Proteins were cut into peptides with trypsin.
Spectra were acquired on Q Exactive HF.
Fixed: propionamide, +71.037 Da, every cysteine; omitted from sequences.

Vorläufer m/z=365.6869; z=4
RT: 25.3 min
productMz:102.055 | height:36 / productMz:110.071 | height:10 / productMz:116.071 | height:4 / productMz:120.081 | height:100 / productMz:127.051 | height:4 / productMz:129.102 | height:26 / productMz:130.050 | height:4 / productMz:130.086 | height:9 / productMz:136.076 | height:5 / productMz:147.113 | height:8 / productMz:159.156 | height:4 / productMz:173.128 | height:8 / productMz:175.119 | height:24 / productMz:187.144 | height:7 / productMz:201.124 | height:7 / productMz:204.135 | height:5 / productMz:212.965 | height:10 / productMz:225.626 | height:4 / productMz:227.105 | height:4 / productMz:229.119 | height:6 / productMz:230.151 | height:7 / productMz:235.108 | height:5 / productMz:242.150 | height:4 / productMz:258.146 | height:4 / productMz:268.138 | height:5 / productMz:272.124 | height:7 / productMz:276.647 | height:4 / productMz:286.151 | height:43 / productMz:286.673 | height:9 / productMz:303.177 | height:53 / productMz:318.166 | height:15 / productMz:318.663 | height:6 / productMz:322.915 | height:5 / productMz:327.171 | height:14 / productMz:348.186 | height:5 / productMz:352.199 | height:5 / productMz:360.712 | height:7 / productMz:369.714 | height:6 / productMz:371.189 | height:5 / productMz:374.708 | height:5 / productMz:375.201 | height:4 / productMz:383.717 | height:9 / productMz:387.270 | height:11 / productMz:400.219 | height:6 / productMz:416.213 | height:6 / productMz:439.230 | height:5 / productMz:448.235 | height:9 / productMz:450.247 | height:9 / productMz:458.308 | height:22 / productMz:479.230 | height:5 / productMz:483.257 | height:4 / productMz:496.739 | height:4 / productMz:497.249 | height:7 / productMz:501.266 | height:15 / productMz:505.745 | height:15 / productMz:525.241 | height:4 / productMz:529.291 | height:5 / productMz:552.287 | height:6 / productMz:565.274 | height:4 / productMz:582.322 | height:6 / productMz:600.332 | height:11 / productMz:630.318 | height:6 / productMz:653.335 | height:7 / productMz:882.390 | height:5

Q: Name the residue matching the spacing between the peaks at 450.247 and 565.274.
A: The two peaks differ by 115.027; this matches aspartate (D), residue mass 115.027.

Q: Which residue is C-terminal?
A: R, arginine.

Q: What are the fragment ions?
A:
102.055	immonium E
110.071	immonium H
120.081	immonium F
175.119	y1
225.626	y3²⁺
268.138	b5-NH3²⁺
276.647	b5²⁺
286.151	y2-NH3
303.177	y2
318.166	b6-H2O²⁺
318.663	b6-NH3²⁺
327.171	b6²⁺
352.199	internal-HTL
374.708	b7-H2O²⁺
375.201	b7-NH3²⁺
383.717	b7²⁺
439.230	b8-H2O²⁺
448.235	b8²⁺
450.247	y3
496.739	b9-H2O²⁺
505.745	b9²⁺
552.287	b5
565.274	y4
653.335	b6

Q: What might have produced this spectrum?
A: KSQAHTLEDFQR [99%]

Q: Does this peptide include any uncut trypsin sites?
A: Yes: after K1 (1 in all).